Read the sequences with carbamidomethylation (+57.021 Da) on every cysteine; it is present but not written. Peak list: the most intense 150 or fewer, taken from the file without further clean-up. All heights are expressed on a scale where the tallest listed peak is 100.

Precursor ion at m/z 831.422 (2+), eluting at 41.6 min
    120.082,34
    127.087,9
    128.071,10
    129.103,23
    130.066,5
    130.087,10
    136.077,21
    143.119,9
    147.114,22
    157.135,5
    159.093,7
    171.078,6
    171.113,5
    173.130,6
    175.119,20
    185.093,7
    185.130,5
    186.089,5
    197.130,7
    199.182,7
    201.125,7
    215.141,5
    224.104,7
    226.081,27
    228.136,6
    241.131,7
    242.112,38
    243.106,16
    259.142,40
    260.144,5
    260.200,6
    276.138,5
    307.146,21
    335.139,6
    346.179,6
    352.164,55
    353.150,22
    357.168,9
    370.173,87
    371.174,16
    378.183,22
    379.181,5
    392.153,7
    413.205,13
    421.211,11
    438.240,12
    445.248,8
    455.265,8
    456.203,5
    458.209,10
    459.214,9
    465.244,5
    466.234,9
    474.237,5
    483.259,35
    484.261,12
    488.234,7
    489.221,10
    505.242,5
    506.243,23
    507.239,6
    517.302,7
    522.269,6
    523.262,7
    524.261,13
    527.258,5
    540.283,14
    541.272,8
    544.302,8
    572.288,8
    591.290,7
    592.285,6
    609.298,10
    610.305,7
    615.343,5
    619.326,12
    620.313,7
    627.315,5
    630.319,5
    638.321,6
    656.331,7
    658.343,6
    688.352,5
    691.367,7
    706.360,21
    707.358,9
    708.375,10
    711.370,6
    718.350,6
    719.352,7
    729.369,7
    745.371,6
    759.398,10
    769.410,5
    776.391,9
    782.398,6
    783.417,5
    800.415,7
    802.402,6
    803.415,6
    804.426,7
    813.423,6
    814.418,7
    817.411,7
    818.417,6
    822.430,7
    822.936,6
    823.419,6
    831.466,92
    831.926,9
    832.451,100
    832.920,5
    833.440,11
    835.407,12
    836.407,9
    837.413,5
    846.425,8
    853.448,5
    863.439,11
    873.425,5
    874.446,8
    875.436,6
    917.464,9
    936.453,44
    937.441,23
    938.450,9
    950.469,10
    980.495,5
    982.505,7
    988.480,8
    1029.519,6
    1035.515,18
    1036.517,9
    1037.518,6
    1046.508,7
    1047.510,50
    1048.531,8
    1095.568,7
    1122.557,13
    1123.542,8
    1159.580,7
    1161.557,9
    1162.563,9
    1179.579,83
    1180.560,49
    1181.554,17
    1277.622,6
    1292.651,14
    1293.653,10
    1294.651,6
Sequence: [Formyl]-VNQIGSVTESLQACK
Posterior probability: 0.60
Alternative assignments: [Formyl]-VNQIGSVTESIQACK 0.20
Observed mass: 1660.829 Da
Fragment matches (best match):
m/z 370.173: b3
m/z 1179.579: y11
m/z 352.164: b3-18
m/z 936.453: y8
m/z 242.112: b2
m/z 483.259: b4
m/z 129.103: y1-18
m/z 506.243: y4
m/z 378.183: y3
m/z 353.150: b3-17
m/z 147.114: y1
m/z 307.146: y2
m/z 706.360: y6
m/z 1035.515: y9
m/z 371.174: b3 isotope
m/z 540.283: b5
m/z 1292.651: y12
m/z 1122.557: y10
m/z 484.261: b4 isotope
m/z 835.407: y7
m/z 619.326: y5
m/z 609.298: b6-18
m/z 1293.653: y12 isotope
m/z 708.375: b7-18
m/z 128.071: b1
m/z 489.221: y4-17
m/z 130.087: y1-17
m/z 143.119: int(IG-28)
m/z 1036.517: y9 isotope
m/z 836.407: y7 isotope
m/z 1162.563: y11-17
m/z 707.358: y6 isotope
m/z 466.234: b4-17
m/z 1161.557: y11-18
m/z 455.265: a4
m/z 488.234: y4-18
m/z 523.262: b5-17
m/z 610.305: b6-18 isotope
m/z 201.125: int(VT)
m/z 224.104: b2-18
m/z 1037.518: y9 2nd isotope
m/z 1294.651: y12 2nd isotope
m/z 638.321: y12-17^2
m/z 173.130: int(VT-28)
m/z 522.269: b5-18
m/z 465.244: b4-18
m/z 627.315: b6
m/z 171.113: int(IG)
m/z 837.413: y7 2nd isotope
m/z 688.352: y6-18

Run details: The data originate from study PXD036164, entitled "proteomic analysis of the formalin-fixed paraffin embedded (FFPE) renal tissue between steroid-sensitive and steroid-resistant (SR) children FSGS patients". Biological source: Homo sapiens. Recorded for this sample: material: kidney biopsy, formalin-fixed paraffin-embedded; clinical group: focal segmental glomerulosclerosis (children). Proteins were digested with trypsin. Fragmentation was carried out by HCD, with Q Exactive HF as the instrument.